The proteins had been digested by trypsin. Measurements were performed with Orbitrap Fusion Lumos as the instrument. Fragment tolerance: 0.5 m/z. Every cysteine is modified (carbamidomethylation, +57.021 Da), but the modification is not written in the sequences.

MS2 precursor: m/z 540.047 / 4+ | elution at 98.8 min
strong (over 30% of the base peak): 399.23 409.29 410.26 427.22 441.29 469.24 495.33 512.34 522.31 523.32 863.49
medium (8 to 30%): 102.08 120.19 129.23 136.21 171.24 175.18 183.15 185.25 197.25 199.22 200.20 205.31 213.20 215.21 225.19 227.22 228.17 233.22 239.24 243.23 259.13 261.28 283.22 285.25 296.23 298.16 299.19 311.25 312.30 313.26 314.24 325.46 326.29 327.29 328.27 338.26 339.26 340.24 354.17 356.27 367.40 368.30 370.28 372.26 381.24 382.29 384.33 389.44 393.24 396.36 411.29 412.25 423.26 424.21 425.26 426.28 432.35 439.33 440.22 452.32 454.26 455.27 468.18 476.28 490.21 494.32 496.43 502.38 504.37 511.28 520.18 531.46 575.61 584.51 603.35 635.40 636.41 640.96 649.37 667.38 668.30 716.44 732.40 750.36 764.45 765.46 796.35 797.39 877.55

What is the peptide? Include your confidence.
TNTHTLQIEEILELLPHR (prob. 99%)

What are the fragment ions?
175.18 = y1, 299.19 = b3-H2O, 409.29 = y3, 410.26 = y3 M+1, 454.26 = b4, 522.31 = y4, 584.51 = b10^2, 635.40 = y5, 636.41 = y5 M+1, 640.96 = b11^2, 764.45 = y6, 765.46 = y6 M+1, 796.35 = b7, 797.39 = b7 M+1, 877.55 = y7

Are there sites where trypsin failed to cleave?
No missed cleavages.

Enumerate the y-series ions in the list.
y1, y3, y4, y5, y6 and y7.

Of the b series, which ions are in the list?
b4, b7, b10 and b11.

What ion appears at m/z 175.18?
mz=175.18; ion=y1; description=the last residue (R), charge 1+